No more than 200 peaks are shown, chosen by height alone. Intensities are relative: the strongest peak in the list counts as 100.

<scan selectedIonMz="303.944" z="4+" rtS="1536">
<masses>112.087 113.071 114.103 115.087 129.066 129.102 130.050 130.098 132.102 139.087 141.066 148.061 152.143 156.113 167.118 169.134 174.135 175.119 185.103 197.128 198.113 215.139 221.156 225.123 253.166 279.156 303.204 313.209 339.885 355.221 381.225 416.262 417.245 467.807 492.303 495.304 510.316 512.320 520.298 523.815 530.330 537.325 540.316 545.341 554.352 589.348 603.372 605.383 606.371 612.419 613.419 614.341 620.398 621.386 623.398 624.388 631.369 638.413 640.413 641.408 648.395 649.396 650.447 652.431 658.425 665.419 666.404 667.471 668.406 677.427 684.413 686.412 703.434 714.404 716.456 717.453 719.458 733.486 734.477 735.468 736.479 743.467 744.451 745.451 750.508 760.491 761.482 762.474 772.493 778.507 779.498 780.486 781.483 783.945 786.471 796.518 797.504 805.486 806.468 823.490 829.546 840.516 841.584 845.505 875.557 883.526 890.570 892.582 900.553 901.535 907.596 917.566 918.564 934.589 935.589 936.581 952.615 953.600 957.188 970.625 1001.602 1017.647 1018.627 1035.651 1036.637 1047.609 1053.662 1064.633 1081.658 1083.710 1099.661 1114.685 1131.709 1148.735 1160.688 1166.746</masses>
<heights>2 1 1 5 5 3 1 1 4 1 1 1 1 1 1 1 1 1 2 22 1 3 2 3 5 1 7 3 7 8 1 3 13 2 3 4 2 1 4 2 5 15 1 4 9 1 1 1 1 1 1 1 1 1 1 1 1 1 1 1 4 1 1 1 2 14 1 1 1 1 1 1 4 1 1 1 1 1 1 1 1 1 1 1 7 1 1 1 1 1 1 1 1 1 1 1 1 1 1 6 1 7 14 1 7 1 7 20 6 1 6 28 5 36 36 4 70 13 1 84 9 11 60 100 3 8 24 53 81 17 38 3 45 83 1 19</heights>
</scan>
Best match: EIRRKLREL (prob. 50%) or ELRRKIREL (prob. 50%)
Mass alone cannot separate the I and L versions.
Precursor neutral mass: 1211.747 Da
Fragment matches for the leading candidate: 112.087 is imm(R-NH3); 132.102 is y1; 215.139 is a2; 225.123 is b2-H2O; 313.209 is internal-RR; 381.225 is b3-H2O; 417.245 is y3; 467.807 is b7-H2O++; 512.320 is y4-H2O; 530.330 is y4; 537.325 is b4-H2O; 640.413 is y5-H2O; 658.425 is y5; 665.419 is b5-H2O; 666.404 is b5-NH3; 778.507 is b6-H2O; 796.518 is b6; 797.504 is y6-NH3; 935.589 is b7-NH3; 952.615 is b7; 953.600 is y7-NH3; 970.625 is y7; 1053.662 is a8; 1064.633 is b8-NH3; 1081.658 is b8; 1083.710 is y8

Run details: Derived from Homo sapiens. Sample details: strain: C8166; material: T cell line cells; treatment: uninfected; extract: HLA class I-bound peptides (W6/32 immunoprecipitation). Take into account that no protease digestion was applied to these peptides. The spectra were recorded on Orbitrap Fusion Lumos.